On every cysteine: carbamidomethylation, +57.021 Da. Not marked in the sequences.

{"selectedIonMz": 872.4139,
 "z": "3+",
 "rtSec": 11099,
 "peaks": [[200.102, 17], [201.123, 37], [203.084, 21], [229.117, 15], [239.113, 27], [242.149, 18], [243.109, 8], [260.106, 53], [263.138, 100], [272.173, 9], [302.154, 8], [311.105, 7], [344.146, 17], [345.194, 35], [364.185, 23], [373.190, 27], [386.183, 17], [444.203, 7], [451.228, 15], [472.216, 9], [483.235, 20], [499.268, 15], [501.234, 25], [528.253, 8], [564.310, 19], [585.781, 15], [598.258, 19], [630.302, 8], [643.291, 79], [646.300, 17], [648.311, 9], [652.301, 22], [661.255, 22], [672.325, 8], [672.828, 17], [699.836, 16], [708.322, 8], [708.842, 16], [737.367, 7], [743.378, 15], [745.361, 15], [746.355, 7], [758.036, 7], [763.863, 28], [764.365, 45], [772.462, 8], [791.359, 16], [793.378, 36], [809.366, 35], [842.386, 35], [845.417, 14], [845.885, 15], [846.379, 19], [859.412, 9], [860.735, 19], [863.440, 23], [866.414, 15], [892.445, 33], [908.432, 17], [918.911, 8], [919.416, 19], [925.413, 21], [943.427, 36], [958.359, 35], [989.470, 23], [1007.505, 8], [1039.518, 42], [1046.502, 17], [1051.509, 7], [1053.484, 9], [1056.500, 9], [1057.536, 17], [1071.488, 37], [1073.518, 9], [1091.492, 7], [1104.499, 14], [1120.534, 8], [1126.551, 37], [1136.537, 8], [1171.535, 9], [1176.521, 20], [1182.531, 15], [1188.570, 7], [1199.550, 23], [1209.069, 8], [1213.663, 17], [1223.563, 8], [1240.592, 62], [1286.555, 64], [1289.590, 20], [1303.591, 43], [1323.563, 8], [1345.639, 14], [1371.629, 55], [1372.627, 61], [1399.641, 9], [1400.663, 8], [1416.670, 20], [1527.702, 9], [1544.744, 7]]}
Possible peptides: {"QAGSDRPFTLDDLQYM[Oxidation]IFHTPF": "near certain"}
PTMs: oxidation on M16; Formula: C119H171N29O36S; Theoretical neutral mass: 2614.2162 Da; Cleavages seen: 12 of 21; Source protein: Hydroxymethylglutaryl-CoA synthase, mitochondrial (HMGCS2, P54868); Residues: 283-304; Species: Homo sapiens; Order taken from the database: Q1-A2, G3-S4, D5-F8, T9-L10, M16-I17, F18-H19, P21-F22
Identified fragments: y2 263.14 | y3 364.19 | y5 648.31 | y7 908.43 | y8 1071.49 | y9 1199.55 | y18++ 1136.54 | b2 200.10 | b8 859.41 | b10 1073.52 | b11 1188.57 | b12 1303.59 | b12++ 652.30 | b13 1416.67 | b13++ 708.84 | b14 1544.74 | y4-H2O 483.24 | y5-H2O 630.30 | y6-H2O 743.38 | y8-H2O 1053.48 | y9-NH3 1182.53 | b3-H2O 239.11 | b6-NH3 598.26 | b8-NH3 842.39 | b9-NH3 943.43 | b9-NH3++ 472.22 | b10-NH3 1056.50 | b11-NH3 1171.54 | b11-H2O++ 585.78 | b12-NH3 1286.56 | b12-H2O++ 643.29 | b13-NH3 1399.64 | b13-H2O++ 699.84 | b14-NH3 1527.70 | b14-H2O++ 763.86 | b14-NH3++ 764.37 | b15-NH3++ 845.89 | b16-H2O++ 918.91 | b16-NH3++ 919.42 | precursor-H2O+++ 866.41 | LD-CO internal 201.12 | LD internal 229.12 | LQ internal 242.15 | YM[Oxidation] internal 311.11 | LDD internal 344.15 | FHT internal 386.18 | IFHT internal 499.27

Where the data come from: Source species: Homo sapiens. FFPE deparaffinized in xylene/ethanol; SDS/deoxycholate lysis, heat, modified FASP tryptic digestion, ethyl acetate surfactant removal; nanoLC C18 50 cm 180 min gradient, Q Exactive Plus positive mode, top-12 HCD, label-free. Conditions of this sample: material: colon mucosal biopsy (sigmoid colon); clinical group: healthy; treatment: RNAlater; time: 0 min before stabilization; method: label-free nanoLC-MS/MS, Q Exactive Plus, positive HCD. The data were collected using HCD fragmentation.